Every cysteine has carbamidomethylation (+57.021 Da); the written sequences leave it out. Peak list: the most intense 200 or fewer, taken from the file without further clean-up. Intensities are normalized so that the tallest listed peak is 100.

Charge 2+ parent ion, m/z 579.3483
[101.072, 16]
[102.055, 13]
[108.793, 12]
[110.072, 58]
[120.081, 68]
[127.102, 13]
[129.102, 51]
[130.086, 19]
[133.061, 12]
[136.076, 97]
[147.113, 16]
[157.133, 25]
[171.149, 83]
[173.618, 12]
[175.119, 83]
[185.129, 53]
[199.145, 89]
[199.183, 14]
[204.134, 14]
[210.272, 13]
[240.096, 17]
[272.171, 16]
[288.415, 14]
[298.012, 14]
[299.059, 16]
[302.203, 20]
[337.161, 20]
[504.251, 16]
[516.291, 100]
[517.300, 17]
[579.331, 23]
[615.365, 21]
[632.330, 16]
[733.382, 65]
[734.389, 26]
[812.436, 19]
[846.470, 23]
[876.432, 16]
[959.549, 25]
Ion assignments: 171.149 (a2), 175.119 (y1), 199.145 (b2), 632.330 (y6), 733.382 (y7), 734.389 (y7 isotope), 846.470 (y8), 959.549 (y9)
Proposed peptide: VVLLTSVGVDR (confidence 0.99)
Elemental formula: C51H92N14O16
Theoretical neutral mass: 1156.6816 Da
Precursor mass error: +0.4 ppm
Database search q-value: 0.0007
Protein: Nucleoside-diphosphate-sugar epimerases-like protein (PHATRDRAFT_49437, B7GAK9)
Position in protein: 171-181
Organism: Phaeodactylum tricornutum
Measured neutral mass: 1156.682 Da
Order not fixed by the main ion series: S6-D10

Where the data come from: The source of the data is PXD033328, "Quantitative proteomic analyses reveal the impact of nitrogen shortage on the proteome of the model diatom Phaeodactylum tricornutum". Species sampled: Phaeodactylum tricornutum. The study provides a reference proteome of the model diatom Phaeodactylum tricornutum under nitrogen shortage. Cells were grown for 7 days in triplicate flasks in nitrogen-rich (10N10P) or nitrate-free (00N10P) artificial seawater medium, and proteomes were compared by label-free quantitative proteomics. The sample: strain: Pt1 CCMP2561; material: cells; time: 7 days. enzyme=trypsin. Spectra were recorded on Q Exactive HF using HCD fragmentation.